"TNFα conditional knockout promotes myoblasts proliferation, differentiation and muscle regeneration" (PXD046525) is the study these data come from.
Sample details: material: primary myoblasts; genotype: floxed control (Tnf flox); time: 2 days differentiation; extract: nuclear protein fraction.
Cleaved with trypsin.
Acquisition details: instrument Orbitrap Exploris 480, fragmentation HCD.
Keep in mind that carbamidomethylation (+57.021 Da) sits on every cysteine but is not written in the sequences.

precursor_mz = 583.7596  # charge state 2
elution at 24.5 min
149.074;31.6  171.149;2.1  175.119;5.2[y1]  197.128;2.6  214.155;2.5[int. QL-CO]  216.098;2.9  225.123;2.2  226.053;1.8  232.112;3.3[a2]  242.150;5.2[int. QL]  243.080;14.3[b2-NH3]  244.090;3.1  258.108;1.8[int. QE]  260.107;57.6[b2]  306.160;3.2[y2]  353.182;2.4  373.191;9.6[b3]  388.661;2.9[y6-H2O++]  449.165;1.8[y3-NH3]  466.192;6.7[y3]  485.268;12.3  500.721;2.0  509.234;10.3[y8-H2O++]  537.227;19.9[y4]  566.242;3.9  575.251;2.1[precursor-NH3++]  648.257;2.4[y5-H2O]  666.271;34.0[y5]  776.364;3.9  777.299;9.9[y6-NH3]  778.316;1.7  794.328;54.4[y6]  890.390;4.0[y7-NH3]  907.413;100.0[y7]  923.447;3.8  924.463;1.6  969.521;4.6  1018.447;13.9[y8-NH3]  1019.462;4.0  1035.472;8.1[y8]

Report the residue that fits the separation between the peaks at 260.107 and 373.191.
For a gap of 113.084, the match is leucine or isoleucine (L/I), with residue mass 113.084.

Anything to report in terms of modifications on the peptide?
No, none to report.

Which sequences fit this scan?
MQLQEACMR [very strong]

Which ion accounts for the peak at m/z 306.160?
m/z 306.160: y2, the last 2 residues (MR), charge 1+.

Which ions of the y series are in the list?
y1, y2, y3, y4, y5, y6, y7 and y8.

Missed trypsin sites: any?
No missed sites.